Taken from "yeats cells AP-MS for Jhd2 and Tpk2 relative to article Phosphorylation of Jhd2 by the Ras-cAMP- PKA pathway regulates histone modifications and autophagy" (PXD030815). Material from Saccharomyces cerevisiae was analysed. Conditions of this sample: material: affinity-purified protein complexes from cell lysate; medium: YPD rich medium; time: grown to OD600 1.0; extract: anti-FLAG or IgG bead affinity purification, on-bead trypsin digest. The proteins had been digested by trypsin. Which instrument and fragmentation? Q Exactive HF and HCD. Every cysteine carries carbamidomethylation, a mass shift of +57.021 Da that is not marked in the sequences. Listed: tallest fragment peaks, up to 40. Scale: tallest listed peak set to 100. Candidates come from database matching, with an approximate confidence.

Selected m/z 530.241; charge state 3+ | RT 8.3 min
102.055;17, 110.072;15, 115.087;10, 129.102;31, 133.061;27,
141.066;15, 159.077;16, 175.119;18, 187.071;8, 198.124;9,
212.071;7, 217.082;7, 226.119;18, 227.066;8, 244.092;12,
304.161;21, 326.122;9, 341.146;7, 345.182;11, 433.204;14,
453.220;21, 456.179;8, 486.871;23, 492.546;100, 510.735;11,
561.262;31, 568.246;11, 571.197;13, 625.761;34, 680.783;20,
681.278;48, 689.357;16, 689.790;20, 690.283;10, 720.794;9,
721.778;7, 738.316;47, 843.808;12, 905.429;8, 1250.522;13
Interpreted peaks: 175.119 is y1 +R, 304.161 is y2 +E, 433.204 is y3 +E, 561.262 is y4 +Q, 689.357 is y5 +K, 345.182 is y5^2, 905.429 is y7 +SE, 453.220 is y7^2, 510.735 is y8^2 +D, 568.246 is y9^2 +D, 1250.522 is y10 +D, 625.761 is y10^2, 689.790 is y11^2 +Q, 738.316 is y12^2 +P, 492.546 is y12^3, 680.783 is y11-18^2, 681.278 is y11-17^2, 198.124 is internal-PQ-28, 217.082 is internal-SE, 226.119 is internal-PQ, 244.092 is internal-QD, 341.146 is internal-PQD, 571.197 is internal-PQDDD, 102.055 is immonium E
Candidate peptides:
#1 IPQDDDSEKQEER, probability 99%
Elemental formula: C63H101N19O29; Theoretical neutral mass: 1587.7013 Da; Intensity explained: 71%; Bond coverage: 11 of 12; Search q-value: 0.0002; Protein match: Eisosome protein SEG2 (SEG2, P34250)